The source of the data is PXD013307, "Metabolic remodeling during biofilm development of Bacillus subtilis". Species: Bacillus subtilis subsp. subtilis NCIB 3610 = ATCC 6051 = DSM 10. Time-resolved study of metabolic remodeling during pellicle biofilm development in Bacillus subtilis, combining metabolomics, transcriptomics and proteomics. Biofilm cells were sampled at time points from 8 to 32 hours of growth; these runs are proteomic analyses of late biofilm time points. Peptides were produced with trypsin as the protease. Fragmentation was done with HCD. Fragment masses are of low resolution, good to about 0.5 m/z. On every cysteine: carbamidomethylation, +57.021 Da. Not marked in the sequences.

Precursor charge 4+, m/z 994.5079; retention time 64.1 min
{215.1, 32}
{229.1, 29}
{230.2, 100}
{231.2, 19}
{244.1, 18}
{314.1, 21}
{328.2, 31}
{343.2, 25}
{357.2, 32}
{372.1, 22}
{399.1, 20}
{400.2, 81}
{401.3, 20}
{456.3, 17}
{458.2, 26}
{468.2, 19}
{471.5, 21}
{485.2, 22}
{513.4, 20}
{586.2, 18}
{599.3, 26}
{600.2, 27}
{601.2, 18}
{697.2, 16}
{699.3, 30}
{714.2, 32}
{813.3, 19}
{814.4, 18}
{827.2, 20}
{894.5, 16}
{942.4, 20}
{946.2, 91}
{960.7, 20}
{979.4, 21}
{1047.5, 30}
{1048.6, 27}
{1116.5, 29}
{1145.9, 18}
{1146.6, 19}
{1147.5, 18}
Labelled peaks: y3 400.2, y4 513.4, y5 699.3, y8 1047.5, y9 1146.6, y19++ 1145.9, y24+++ 946.2, b2 230.2, b3 343.2, b4 458.2, b5 586.2, b6 714.2, b8 942.4, b6-NH3 697.2, y6 or y20+++ 813.3, y3 isotope 401.3
Match: TQIDQQIDVVPVSDFTQYDHVLDTAVSFNWIPKR - fairly high, 90%
Elemental formula: C180H272N46O56; Intensity explained: 51%; Backbone bonds with an ion: 13 of 33; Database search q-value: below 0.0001; Species: Bacillus subtilis